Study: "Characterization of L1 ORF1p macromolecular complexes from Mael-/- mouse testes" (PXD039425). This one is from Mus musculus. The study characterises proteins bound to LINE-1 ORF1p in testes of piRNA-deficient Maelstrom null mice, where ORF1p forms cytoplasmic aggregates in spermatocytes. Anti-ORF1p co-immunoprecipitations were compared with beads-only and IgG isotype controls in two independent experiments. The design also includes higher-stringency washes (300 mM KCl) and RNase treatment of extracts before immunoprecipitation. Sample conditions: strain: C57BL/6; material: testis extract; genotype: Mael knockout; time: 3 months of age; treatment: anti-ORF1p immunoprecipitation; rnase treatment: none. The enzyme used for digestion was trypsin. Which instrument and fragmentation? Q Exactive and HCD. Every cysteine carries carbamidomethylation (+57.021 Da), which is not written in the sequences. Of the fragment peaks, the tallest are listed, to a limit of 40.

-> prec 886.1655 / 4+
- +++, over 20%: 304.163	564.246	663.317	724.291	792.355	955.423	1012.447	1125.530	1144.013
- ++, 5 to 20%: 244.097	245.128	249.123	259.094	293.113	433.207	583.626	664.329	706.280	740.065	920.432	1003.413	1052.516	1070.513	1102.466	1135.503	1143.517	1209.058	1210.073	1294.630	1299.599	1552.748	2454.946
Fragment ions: 304.16 -> y2, 433.21 -> y3, 564.25 -> y4, 663.32 -> y5, 792.36 -> y6, 955.42 -> y7, 1012.45 -> y8, 1125.53 -> y9, 724.29 -> b6, 1209.06 -> b21^2, 1052.52 -> y18-H2O^2, 706.28 -> b6-H2O, 1003.41 -> b9-H2O, 1143.52 -> b20-H2O^2, 1144.01 -> b20-NH3^2, 259.09 -> internal EE, 293.11 -> internal YE
Peptide: EAEEQHPEAVNWEDRPSTPTILGYEVMEER
Confidence: very likely, 90%
Formula: C152H229N41O55S | Precursor error: +6.4 ppm | Intensity explained: 76% | Cleavages seen: 9 of 29 | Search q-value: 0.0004 | Source protein: Sorting nexin-16 (Snx16, Q8C080) | Precursor neutral mass: 3540.633 Da